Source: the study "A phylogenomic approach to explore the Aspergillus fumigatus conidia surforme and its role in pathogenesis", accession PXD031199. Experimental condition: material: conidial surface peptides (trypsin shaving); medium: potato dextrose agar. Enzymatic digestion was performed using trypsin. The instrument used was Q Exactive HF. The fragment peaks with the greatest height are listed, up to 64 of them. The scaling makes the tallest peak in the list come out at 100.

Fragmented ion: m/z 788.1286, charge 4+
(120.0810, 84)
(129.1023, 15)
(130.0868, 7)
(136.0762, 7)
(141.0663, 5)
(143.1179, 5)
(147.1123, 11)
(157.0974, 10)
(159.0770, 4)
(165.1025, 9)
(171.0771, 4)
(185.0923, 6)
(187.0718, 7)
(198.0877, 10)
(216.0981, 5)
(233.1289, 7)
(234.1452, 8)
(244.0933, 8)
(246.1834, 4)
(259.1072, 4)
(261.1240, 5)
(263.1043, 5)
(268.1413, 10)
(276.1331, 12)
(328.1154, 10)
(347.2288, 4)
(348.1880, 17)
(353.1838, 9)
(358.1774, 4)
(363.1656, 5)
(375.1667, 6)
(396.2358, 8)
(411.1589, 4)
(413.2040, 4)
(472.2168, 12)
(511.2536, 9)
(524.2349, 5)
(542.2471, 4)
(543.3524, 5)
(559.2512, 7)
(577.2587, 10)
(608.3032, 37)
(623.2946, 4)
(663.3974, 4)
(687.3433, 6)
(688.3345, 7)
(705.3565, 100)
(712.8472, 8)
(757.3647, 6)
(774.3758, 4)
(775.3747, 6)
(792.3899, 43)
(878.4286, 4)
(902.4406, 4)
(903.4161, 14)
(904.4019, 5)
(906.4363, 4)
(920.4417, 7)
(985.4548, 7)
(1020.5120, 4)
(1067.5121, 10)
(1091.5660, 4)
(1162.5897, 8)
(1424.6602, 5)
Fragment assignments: 147.11 [y1], 234.15 [y2], 348.19 [y3], 511.25 [y4], 608.30 [y5], 705.36 [y6], 353.18 [y6²⁺], 792.39 [y7], 920.44 [y8], 1067.51 [y9], 268.14 [b2], 396.24 [b3], 165.10 [b4³⁺], 663.40 [b6], 1020.51 [b10], 1091.57 [b11], 1162.59 [b12], 712.85 [b14²⁺], 906.44 [b19²⁺], 985.45 [b21²⁺], 129.10 [y1-H2O], 130.09 [y1-NH3], 687.34 [y6-H2O], 688.33 [y6-NH3], 774.38 [y7-H2O], 775.37 [y7-NH3], 902.44 [y8-H2O], 903.42 [y8-NH3], 141.07 [int GT-H2O], 157.10 [int SP-CO], 159.08 [int GT], 185.09 [int SP], 187.07 [int EG], 198.09 [int QS-H2O], 216.10 [int QS], 233.13 [int PY-CO], 244.09 [int EGG], 261.12 [int PY], 263.10 [int FD], 276.13 [int FQ], 358.18 [int PPY], 363.17 [int FQS], 375.17 [int PYN], 472.22 [int PPYN], 559.25 [int PPYNS], 120.08 [immonium F], 136.08 [immonium Y]
Likeliest peptide: (-17.03)-QRKPGIEGGNAAFDSGGEGTGLFQSPPYNSK
Chance of being right: 99%
Error: +0.1 ppm
Share of listed intensity explained: 87%
Bond coverage: 19 of 30
Protein match: Galactose oxydase, putative (NFIA_028120, A1DD28)
Neutral mass: 3148.485 Da
Residues the ladder does not order: Q1-R2, G5-I6, E7-N10, F13-D14, S15-G19, T20-G21